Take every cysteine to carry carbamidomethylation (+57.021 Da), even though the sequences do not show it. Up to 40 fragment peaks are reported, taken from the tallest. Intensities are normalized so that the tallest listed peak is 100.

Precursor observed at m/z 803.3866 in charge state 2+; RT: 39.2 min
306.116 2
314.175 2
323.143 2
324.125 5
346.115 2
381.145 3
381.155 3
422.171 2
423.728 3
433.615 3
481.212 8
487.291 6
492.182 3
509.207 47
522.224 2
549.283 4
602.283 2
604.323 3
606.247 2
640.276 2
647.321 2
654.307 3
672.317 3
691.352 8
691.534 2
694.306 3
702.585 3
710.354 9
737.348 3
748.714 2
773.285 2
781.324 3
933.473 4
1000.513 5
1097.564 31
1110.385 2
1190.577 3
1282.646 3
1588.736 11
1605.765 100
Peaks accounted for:
- 487.291: y4
- 423.728: y7²⁺ +PFD
- 1000.513: y9 +PG
- 1097.564: y10 +P
- 549.283: y10²⁺
- 1282.646: y12 +GQ
- 710.354: y13²⁺ +H
- 324.125: b3 +DAH
- 381.155: b4 +G
- 509.207: b5 +Q
- 606.247: b6 +P
- 604.323: y11-H2O²⁺
- 737.348: y14-NH3²⁺
- 306.116: b3-H2O
- 492.182: b5-NH3
- 481.212: a5
- 1605.765: precursor
- 323.143: int. HGQ
Putative peptide: DAHGQPPGPFDAQIR
Certainty: 99%
Chemical formula: C70H104N22O22
Theoretical neutral mass: 1604.7696 Da
Mass error: -6.8 ppm
Share of listed intensity explained: 78%
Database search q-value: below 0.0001
Protein match: Undifferentiated embryonic cell transcription factor 1 (UTF1, F1MEP4)
Taxon: Bos taurus
Measured neutral mass: 1604.759 Da
Order not fixed by the main ion series: D1-A2, P7-G8, P9-D11, A12-R15

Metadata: Sample origin: Bos taurus. The sample: strain: Holstein (donor dams); material: pooled embryos; setting: developed in vivo; time: blastocyst. Protease: trypsin. The instrument in this experiment was timsTOF Pro.